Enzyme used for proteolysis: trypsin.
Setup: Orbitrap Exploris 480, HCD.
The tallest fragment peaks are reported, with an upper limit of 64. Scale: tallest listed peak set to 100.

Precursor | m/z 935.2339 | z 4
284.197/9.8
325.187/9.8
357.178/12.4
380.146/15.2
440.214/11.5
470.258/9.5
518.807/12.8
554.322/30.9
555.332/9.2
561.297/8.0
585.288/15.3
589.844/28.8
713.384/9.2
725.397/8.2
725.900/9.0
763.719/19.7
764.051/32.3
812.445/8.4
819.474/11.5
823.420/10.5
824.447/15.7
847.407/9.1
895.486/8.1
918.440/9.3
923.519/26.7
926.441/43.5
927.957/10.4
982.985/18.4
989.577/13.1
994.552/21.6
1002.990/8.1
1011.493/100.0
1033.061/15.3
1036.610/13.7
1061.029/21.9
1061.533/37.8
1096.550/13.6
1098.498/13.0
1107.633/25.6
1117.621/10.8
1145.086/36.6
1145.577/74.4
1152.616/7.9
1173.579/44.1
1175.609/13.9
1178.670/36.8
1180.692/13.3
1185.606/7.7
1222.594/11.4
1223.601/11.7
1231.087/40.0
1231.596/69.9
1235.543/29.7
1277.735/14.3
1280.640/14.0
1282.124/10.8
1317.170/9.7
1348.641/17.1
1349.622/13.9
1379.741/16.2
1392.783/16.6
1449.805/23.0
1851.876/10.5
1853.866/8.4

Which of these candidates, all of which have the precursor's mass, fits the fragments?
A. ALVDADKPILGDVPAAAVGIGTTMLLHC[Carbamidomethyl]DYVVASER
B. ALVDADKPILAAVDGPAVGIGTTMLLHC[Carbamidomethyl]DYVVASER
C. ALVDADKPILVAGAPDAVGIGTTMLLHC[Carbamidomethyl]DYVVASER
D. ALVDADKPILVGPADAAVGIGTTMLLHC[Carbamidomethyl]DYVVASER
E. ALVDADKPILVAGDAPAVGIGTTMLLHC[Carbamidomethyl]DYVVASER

The peptide is ALVDADKPILAAVDGPAVGIGTTMLLHC[Carbamidomethyl]DYVVASER (B).

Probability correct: 99%
Fragment annotation: 561.30 y5; 823.42 y7; 1098.50 y9; 1235.54 y10; 1348.64 y11; 847.41 y14^2+; 1851.88 y16; 926.44 y16^2+; 982.99 y17^2+; 1011.49 y18^2+; 1061.03 y19^2+; 1096.55 y20^2+; 1145.09 y21^2+; 763.72 y21^3+; 1173.58 y22^2+; 1231.09 y23^2+; 1280.64 y24^2+; 284.20 b3; 470.26 b5; 585.29 b6; 713.38 b7; 923.52 b9; 1036.61 b10; 518.81 b10^2+; 1107.63 b11; 554.32 b11^2+; 1178.67 b12; 589.84 b12^2+; 1277.74 b13; 1392.78 b14; 1449.81 b15; 725.40 b15^2+; 1145.58 b34^3+; 1002.99 y18-17^2+; 1222.59 y23-17^2+; 325.19 internal GPAV; 357.18 internal AAVD; 725.90 b15^2+ isotope; 764.05 y21^3+ isotope; 1061.53 y19^2+ isotope; 1231.60 y23^2+ isotope